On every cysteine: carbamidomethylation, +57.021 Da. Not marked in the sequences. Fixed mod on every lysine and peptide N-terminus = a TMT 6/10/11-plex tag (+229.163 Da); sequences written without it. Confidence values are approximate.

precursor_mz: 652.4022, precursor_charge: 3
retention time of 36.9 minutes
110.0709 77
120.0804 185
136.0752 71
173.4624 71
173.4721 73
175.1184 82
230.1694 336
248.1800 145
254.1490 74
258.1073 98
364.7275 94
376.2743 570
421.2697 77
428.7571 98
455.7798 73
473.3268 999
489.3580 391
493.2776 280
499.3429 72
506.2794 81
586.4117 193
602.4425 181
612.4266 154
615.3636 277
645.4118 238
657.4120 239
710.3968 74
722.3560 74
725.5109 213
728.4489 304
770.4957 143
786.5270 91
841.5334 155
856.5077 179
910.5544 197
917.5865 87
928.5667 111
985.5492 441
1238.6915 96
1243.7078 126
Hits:
  INSALQEIASLLPK - high, 99%
Modifications: only the fixed ones; Elemental formula: C83[13C]8H157N19[15N]2O25; Error: -1.1 ppm; Bond coverage: 8 of 13; Source protein: BHLH domain-containing protein (CTHT_0059650, G0SET6); Neutral mass: 1954.185 Da
Peak assignments: 230.17 = whole tag; 258.11 = int. QE; 376.27 = y1; 473.33 = y2; 586.41 = y3; 615.36 = b4; 728.45 = b5; 786.53 = y5; 856.51 = b6; 985.55 = b7; 1238.69 = b10-H2O

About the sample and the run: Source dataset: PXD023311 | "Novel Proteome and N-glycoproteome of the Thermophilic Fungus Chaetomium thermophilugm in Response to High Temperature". Sample: Thermochaetoides thermophila. Sample conditions: strain: CGMCC 3.17990; material: mycelium; medium: CCM medium; time: 3 days growth; temperature: 30, 50 and 55 °C mixed in one TMT set; fraction: 11. The digestion used trypsin. Tandem mass spectra were obtained on Q Exactive Plus by means of HCD fragmentation.